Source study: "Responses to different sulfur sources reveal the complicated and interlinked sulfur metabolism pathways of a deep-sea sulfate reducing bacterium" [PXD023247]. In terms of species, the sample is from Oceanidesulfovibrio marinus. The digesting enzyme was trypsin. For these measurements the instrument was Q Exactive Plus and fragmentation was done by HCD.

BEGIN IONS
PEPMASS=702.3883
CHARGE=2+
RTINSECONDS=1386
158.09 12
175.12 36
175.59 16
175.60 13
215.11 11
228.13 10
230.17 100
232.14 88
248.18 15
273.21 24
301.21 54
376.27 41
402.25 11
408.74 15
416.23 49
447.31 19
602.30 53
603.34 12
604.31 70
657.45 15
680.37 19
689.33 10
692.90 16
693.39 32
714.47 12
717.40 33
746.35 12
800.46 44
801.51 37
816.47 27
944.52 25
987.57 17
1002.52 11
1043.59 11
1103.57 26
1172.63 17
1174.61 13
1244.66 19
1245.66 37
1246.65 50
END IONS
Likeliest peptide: [+229.1629]-ATSDIVQVEGR (prob. 99%)
Chemical formula: C56[13C]4H103N16[15N]O21
Monoisotopic mass: 1402.7619 Da
Precursor mass error: +0.1 ppm
Intensity explained: 57%
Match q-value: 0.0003
Species: Oceanidesulfovibrio marinus
Precursor neutral mass: 1402.762 Da
Specificity: one end was not made by the enzyme
Residues whose order the peaks leave open: S3-D4
Peak annotations: {"y1-NH3": 158.09, "y1": 175.12, "y2-NH3": 215.11, "internal VQ": 228.13, "cleaved tag": 230.17, "y2": 232.14, "a1": 273.21, "b1": 301.21, "b2": 402.25, "b4": 604.31, "prec-H2O(2+)": 693.39, "b5": 717.40, "y7": 800.46, "b6": 816.47, "b7": 944.52, "y9": 1002.52, "b8": 1043.59, "y10": 1103.57, "b9": 1172.63}